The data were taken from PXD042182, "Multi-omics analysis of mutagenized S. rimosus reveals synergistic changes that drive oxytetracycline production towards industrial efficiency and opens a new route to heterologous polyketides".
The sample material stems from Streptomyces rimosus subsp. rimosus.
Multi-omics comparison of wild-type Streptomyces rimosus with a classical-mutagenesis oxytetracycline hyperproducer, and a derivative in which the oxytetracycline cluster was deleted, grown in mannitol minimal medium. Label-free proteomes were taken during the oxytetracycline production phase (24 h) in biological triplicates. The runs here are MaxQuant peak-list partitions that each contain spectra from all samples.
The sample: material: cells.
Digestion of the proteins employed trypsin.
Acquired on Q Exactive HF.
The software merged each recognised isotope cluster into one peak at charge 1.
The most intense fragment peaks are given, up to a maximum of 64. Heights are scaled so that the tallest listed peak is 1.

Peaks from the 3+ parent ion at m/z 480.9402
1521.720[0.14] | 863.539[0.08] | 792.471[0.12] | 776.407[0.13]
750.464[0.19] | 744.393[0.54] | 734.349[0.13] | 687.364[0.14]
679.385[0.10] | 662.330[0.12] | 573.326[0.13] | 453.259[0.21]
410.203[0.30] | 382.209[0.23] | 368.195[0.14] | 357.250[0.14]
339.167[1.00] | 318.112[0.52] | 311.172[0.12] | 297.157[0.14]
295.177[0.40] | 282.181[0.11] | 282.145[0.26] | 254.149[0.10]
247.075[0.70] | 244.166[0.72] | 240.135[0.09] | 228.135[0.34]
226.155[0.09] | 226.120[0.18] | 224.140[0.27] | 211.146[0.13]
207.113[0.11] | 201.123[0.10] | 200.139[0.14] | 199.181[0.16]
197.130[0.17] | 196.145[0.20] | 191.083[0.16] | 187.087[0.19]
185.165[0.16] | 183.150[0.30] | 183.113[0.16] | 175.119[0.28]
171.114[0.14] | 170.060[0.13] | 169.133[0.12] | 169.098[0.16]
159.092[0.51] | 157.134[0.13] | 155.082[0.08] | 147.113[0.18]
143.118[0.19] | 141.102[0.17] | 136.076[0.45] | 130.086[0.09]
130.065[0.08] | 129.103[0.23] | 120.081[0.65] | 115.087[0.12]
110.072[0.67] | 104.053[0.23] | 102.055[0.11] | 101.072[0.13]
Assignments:
147.11  y1+
244.17  y2+
357.25  y3+
573.33  y5+
687.36  y6+
744.39  y7+
228.14  b2+
129.10  y1-H2O+
130.09  y1-NH3+
226.16  y2-H2O+
200.14  a2+
102.06  immonium E
What it could be:
1) LNLGSVIGNSELPK, 99%
Calculated mass: 1439.7984 Da
Precursor mass error: +0.3 ppm
Explained intensity: 19%
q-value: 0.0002
From protein: Alkyl hydroperoxide reductase AhpD (ahpD2, A0ABY3Z023)
Residues: 19-32